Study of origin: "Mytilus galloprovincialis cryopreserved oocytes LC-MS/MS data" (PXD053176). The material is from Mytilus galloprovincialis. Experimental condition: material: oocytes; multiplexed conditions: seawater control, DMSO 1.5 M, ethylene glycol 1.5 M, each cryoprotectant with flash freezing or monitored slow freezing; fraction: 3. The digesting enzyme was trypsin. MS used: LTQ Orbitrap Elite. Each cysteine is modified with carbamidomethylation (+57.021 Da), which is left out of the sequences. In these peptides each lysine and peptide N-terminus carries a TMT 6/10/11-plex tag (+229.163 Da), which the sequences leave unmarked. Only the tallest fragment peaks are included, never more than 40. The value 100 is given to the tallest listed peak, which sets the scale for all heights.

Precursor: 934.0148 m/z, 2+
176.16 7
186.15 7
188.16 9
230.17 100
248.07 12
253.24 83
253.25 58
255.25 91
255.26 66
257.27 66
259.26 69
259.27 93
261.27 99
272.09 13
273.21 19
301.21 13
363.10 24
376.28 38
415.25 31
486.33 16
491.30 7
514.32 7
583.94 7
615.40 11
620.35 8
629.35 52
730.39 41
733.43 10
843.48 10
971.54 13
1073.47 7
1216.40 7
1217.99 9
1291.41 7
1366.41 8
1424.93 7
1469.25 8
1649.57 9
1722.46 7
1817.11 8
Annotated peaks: 376.28 is y1 +K | 491.30 is y2 +D | 620.35 is y3 +E | 733.43 is y4 +L | 301.21 is b1 +A | 415.25 is b2 +N | 514.32 is b3 +V | 629.35 is b4 +D | 730.39 is b5 +T | 843.48 is b6 +I | 971.54 is b7 +Q | 273.21 is a1 | 486.33 is a3 | 230.17 is tag ion
Hits:
- ANVDTIQYLEDK (prob. 99%)
Modifications: only the fixed ones
Molecular formula: C77[13C]8H137N17[15N]2O27
Theoretical neutral mass: 1866.0140 Da
Precursor mass error: +0.5 ppm
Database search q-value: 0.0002
Species: Mytilus galloprovincialis
Observed mass: 1866.015 Da
Order not fixed by the main ion series: none